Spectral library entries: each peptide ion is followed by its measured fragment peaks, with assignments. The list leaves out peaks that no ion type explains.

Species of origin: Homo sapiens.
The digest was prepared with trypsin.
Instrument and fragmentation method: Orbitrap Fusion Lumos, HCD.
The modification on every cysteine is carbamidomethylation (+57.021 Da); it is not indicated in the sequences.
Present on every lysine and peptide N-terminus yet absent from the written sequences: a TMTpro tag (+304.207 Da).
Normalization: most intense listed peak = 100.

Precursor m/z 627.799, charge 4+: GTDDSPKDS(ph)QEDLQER
175.119; 37 = y1
304.162; 17 = y2
305.214; 60 = intact tag
362.236; 21 = b1
415.194; 8 = y3-NH3
432.220; 23 = y3
445.273; 10 = b2-H2O
463.284; 17 = b2
530.362; 9 = PK internal
545.304; 57 = y4
548.336; 9 = KD internal
578.310; 44 = b3
645.389; 11 = PKD internal
655.365; 20 = b7(2+)
660.331; 50 = y5
693.337; 100 = b4
752.374; 13 = a5
762.358; 14 = b5-H2O
767.394; 12 = y10-H3PO4(2+)
767.896; 16 = y10-H3PO4(2+) 13C
780.369; 48 = b5
789.373; 35 = y6
815.920; 13 = y11-H3PO4(2+)
816.422; 23 = y11-H3PO4(2+) 13C
900.404; 14 = y7-NH3
986.452; 14 = y8-H3PO4
1101.479; 20 = y9-H3PO4
Probability: 99%